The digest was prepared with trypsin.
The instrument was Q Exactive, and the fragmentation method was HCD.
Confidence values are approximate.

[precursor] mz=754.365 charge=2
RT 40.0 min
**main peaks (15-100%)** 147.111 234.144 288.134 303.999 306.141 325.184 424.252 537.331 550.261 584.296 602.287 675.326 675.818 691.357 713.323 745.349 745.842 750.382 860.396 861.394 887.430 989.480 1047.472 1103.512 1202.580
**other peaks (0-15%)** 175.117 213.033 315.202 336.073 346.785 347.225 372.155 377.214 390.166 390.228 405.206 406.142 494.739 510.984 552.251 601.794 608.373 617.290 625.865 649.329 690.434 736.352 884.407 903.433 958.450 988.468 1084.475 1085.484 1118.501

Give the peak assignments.
y1+ +K	147.111
y2+ +S	234.144
y4+ +GV	390.228
y5+ +C(+57.02)	550.261
y6+ +V	649.329
y7+ +T	750.382
y8+ +H	887.430
y9+ +T	988.468
y9++	494.739
y10+ +D	1103.512
y10++	552.251
y11+ +V	1202.580
y11++	601.794
y12++ +F	675.326
b3+ +ASF	306.141
b4+ +V	405.206
b9+	958.450
b10+ +C(+57.02)	1118.501
y3-H2O+	315.202
y10-H2O+	1085.484
b3-H2O+	288.134
a4+	377.214
prec-H2O++	745.349
prec-NH3++	745.842

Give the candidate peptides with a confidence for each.
ASFVDTHTVC(+57.02)GVSK (near certain)

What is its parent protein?
Thioredoxin reductase 2, mitochondrial (TXNRD2, Q9N2I8), residues 146 to 159.

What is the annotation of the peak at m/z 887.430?
m/z 887.430 is labelled y8+, which refers to the last 8 residues (HTVCGVSK), charge 1+.

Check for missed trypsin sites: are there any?
No, none.

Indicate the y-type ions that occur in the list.
y1, y2, y4, y5, y6, y7, y8, y9, y10, y11 and y12.